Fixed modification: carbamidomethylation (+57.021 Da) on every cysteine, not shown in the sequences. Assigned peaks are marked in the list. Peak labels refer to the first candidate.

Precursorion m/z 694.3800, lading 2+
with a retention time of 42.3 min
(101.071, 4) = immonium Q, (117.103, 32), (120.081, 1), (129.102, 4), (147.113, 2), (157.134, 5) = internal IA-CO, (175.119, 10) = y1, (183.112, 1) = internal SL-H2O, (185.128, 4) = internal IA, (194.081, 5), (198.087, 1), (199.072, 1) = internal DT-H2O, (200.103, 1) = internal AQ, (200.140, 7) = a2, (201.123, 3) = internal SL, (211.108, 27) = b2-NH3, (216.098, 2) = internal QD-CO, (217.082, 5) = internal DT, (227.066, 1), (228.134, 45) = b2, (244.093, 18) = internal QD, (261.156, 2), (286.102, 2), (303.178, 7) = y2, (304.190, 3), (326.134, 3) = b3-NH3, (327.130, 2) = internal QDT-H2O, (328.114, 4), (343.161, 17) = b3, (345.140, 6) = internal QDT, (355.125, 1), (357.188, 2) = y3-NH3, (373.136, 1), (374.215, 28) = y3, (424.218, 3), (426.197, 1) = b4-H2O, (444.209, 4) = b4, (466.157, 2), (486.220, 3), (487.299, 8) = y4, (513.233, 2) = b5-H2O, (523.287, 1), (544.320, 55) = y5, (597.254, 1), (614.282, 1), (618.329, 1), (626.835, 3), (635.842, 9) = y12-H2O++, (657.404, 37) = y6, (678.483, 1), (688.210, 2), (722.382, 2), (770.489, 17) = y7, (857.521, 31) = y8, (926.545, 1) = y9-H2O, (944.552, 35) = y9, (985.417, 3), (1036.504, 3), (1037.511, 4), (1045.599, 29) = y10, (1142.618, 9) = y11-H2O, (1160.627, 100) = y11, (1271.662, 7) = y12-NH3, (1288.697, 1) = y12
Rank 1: VQDTSSLLGIAQR
Confidence: 99%
Modifications: none
Molecular formula: C58H102N18O21
Monoisotopic mass: 1386.7467 Da
Bonds covered: 12 of 12
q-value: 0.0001
Protein: Slr1104 protein (slr1104, P72748)
Protein positions: 252-264
Precursor neutral mass: 1386.745 Da
Residues whose order the peaks leave open: none

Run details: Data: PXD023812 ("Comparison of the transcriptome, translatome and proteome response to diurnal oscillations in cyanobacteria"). organism=Synechocystis sp. PCC 6803 substr. GT-I. The sample: strain: PCC 6803 substrain GT-I; material: cells; medium: BG-11; setting: turbidostat photobioreactor, artificial day-night light regime, 7% CO2. Proteolysis was carried out with trypsin. Setup: Q Exactive HF, HCD.